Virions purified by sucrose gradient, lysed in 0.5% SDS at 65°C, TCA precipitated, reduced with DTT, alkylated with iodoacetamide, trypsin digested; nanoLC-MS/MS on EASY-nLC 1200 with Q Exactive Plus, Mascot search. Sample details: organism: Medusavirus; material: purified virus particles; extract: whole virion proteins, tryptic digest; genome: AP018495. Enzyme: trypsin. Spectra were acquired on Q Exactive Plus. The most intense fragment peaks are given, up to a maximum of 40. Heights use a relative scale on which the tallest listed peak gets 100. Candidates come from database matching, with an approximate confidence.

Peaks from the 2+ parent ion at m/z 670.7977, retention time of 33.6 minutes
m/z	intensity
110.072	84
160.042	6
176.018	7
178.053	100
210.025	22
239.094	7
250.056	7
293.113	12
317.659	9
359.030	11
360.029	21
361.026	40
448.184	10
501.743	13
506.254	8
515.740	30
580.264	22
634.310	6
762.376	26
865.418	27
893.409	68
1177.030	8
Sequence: RMFAQQMHEY
Chance of being right: 0.99
Other possibilities: none found
PTMs: none | Formula: C58H85N17O16S2 | Calculated monoisotopic mass: 1339.5802 Da | Share of listed intensity explained: 55% | Backbone bonds with an ion: 6 of 9 | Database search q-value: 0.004 | Observed mass: 1339.581 Da | Peptide ends: one end was not made by the enzyme | Order taken from the database: R1-A4
Ion assignments: 110.072 [immonium H] | 293.113 [y2-H2O] | 317.659 [b5²⁺] | 448.184 [y3] | 506.254 [b4] | 515.740 [b8²⁺] | 580.264 [b9²⁺] | 634.310 [b5] | 762.376 [b6] | 865.418 [a7] | 893.409 [b7]